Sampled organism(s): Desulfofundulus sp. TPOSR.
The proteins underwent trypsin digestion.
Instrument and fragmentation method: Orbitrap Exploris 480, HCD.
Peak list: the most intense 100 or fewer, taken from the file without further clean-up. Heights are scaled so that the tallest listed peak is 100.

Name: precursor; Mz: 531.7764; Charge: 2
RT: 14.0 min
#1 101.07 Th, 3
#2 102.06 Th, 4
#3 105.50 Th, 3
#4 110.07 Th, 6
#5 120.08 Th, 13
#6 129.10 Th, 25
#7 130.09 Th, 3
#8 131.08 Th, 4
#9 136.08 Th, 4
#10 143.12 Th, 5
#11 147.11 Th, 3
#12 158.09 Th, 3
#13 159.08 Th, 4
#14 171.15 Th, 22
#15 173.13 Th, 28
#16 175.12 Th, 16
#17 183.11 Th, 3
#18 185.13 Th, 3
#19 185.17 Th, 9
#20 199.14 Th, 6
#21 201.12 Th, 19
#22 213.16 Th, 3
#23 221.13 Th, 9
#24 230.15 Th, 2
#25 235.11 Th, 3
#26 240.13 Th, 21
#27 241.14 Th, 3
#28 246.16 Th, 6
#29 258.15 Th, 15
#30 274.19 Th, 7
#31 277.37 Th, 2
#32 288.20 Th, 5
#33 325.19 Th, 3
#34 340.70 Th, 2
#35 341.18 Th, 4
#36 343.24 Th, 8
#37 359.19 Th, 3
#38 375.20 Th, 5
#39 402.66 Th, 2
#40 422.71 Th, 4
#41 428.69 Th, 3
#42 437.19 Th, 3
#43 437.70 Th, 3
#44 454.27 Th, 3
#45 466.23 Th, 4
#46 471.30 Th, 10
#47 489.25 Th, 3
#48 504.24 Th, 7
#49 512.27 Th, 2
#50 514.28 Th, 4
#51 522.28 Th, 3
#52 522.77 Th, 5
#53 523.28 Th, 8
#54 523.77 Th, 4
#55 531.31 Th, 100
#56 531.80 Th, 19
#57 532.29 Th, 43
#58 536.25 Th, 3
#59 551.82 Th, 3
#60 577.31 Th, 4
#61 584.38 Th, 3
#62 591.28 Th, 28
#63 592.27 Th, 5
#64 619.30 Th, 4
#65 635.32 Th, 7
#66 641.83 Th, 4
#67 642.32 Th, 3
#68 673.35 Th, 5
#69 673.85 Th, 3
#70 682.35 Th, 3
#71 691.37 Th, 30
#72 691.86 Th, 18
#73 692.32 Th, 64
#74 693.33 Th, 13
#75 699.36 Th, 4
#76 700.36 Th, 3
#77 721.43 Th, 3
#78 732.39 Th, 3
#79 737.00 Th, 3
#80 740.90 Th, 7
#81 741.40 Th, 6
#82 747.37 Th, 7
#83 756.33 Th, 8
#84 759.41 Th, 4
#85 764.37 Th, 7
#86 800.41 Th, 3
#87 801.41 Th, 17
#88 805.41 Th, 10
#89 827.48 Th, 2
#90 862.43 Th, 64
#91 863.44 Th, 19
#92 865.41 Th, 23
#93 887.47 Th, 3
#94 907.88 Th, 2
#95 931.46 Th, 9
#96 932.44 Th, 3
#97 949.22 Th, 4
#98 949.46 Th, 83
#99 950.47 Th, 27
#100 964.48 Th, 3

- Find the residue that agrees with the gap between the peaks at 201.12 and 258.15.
  The residue mass of glycine (G) is 57.02, which matches the gap of 57.03.

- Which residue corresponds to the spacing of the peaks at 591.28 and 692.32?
  A residue mass of 101.05, that of threonine (T), matches the observed gap of 101.04.

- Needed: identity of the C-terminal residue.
  R (arginine).

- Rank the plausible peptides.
  ISGLTSEEAR
Confidence: 0.99
Alternatives: none in contention

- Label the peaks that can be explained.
  102.06 is imm. E, 158.09 is y1-NH3, 173.13 is a2, 175.12 is y1, 183.11 is b2-H2O, 201.12 is b2, 230.15 is a3, 240.13 is b3-H2O, 241.14 is b3-H2O 13C, 246.16 is y2, 258.15 is b3, 359.19 is int(SGLT), 375.20 is y3, 422.71 is y8-H2O++, 454.27 is b5-H2O, 466.23 is y9-H2O++, 504.24 is y4, 522.77 is prec-H2O++, 591.28 is y5, 692.32 is y6, 693.33 is y6 13C, 805.41 is y7, 862.43 is y8, 863.44 is y8 13C, 931.46 is y9-H2O, 932.44 is y9-NH3, 949.46 is y9, 950.47 is y9 13C